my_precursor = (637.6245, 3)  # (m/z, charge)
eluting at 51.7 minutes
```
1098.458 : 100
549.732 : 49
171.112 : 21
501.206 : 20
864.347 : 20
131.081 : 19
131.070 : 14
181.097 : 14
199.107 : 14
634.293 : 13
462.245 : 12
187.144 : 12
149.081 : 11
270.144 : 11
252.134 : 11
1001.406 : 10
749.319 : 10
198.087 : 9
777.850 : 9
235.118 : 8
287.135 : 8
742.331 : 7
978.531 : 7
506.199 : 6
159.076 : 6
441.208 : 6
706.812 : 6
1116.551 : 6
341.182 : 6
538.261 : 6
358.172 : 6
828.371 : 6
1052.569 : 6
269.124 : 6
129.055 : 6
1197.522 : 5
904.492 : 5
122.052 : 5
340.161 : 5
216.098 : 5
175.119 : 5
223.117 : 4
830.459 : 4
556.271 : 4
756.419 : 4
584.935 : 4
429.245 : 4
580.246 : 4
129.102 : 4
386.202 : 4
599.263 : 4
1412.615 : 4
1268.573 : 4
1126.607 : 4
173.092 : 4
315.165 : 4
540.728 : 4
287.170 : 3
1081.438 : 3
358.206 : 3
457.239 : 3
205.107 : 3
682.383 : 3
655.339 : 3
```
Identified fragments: 175.12: y1, 462.25: y3, 634.29: y5, 749.32: y6, 864.35: y7, 1001.41: y8, 501.21: y8++, 1098.46: y9, 549.73: y9++, 1197.52: y10, 599.26: y10++, 1268.57: y11, 1412.62: y13, 706.81: y13++, 742.33: y14++, 777.85: y15++, 828.37: y16++, 584.94: y17+++, 159.08: b2, 556.27: b7, 1081.44: y9-NH3, 540.73: y9-H2O++, 538.26: b7-H2O, 131.08: a2, 171.11: int AV, 173.09: int TA, 181.10: int PT-H2O, 198.09: int AGS-H2O, 199.11: int PT, 216.10: int AGS, 235.12: int PH, 252.13: int APT-H2O, 270.14: int APT, 287.14: int AAGS, 315.17: int GSAV, 341.18: int APTA
Peptide: SAPTAAGSAVPHDDGDTWR (0.99)
Molecular formula: C80H119N25O30 | Calculated monoisotopic mass: 1909.8555 Da | Explained intensity: 74% | Cleavages seen: 15 of 18 | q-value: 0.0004 | Observed mass: 1909.852 Da | Specificity: one end was not made by the enzyme | Order not shown by the fragments: S1-A2, G15-D16, T17-W18

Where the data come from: The material is from Marchantia polymorpha. Proteolysis: trypsin. Instrument: Orbitrap Exploris 480 (fragmentation by HCD).